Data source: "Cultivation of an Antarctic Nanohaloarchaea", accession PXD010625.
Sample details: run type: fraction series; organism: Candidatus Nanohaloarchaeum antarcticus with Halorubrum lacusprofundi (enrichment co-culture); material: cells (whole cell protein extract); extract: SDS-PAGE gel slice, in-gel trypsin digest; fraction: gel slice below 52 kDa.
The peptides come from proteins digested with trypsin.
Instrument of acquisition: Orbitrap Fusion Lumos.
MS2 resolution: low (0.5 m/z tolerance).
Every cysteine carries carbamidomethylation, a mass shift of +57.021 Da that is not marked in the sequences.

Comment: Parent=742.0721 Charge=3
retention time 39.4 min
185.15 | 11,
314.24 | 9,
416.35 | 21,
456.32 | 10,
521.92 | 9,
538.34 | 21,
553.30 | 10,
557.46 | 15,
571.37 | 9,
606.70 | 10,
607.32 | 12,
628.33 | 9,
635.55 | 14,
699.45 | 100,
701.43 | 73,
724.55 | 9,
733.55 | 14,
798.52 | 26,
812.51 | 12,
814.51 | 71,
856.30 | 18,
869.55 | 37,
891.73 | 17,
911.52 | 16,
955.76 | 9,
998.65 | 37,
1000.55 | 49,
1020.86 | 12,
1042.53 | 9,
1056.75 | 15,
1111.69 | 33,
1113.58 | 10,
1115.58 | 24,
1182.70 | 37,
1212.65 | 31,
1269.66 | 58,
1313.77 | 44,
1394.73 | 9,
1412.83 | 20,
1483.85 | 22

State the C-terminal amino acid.
Residue: lysine (K).

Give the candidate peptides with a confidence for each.
IAEEAGAVAVMALEAVPADIRK - 99%

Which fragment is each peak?
185.15 [b2]; 314.24 [b3]; 416.35 [y3]; 456.32 [b10(2+)]; 521.92 [b11(2+)]; 553.30 [b6-18]; 557.46 [b12(2+)]; 571.37 [b6 or y17(3+)]; 699.45 [y6]; 733.55 [y14-18(2+)]; 798.52 [y7]; 856.30 [y17(2+)]; 869.55 [y8]; 891.73 [y18(2+)]; 911.52 [b10]; 998.65 [y9]; 1020.86 [y20(2+)]; 1042.53 [b11]; 1111.69 [y10]; 1113.58 [b12]; 1182.70 [y11]; 1313.77 [y12]; 1412.83 [y13]; 1483.85 [y14]